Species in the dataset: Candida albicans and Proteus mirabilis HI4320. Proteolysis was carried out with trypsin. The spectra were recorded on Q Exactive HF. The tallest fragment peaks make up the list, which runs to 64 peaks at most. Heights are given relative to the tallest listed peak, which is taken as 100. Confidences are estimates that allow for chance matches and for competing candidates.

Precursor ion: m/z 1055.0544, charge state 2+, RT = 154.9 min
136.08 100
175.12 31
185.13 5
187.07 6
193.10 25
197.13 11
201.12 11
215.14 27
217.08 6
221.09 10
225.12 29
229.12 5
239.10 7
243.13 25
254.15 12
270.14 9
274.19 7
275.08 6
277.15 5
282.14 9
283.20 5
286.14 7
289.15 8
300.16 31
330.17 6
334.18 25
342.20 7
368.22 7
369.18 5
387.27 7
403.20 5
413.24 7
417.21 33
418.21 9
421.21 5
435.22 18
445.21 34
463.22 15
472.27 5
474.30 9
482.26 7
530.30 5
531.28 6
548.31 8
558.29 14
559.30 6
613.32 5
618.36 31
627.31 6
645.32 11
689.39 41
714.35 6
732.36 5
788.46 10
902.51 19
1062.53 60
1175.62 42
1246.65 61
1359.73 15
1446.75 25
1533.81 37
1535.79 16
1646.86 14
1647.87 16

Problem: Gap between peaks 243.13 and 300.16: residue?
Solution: The separation is 57.03, consistent with glycine (G) at residue mass 57.02.

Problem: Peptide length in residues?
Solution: 20 amino acid residues.

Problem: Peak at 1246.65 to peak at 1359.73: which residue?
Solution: Observed difference: 113.08. Matching residue: leucine or isoleucine (L/I). Residue mass: 113.08.

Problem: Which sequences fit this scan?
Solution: {"ELGYLSSLAIC[+57.0215]NVAGSSLVR": "99%"}

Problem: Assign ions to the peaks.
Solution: 175.12 is y1; 274.19 is y2; 387.27 is y3; 474.30 is y4; 618.36 is y6; 689.39 is y7; 788.46 is y8; 902.51 is y9; 1062.53 is y10; 1175.62 is y11; 1246.65 is y12; 1359.73 is y13; 1446.75 is y14; 1533.81 is y15; 243.13 is b2; 300.16 is b3; 463.22 is b4; 225.12 is b2-H2O; 282.14 is b3-H2O; 445.21 is b4-H2O; 558.29 is b5-H2O; 645.32 is b6-H2O; 732.36 is b7-H2O; 215.14 is a2; 435.22 is a4; 185.13 is int. LA; 193.10 is int. GY-CO; 201.12 is int. LS; 221.09 is int. GY; 275.08 is int. C[+57.0215]N; 277.15 is int. YL; 334.18 is int. LGY; 421.21 is int. GYLS; 136.08 is imm(Y)

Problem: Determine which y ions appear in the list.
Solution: y1, y2, y3, y4, y6, y7, y8, y9, y10, y11, y12, y13, y14 and y15.

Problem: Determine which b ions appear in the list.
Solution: b2, b3 and b4.

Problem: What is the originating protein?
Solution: Glutamine--fructose-6-phosphate aminotransferase [isomerizing] (glmS, B4F0F0, Proteus mirabilis), residues 365 to 384.

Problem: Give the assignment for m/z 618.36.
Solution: The ion at m/z 618.36 is y6, corresponding to the last 6 residues (GSSLVR), charge 1+.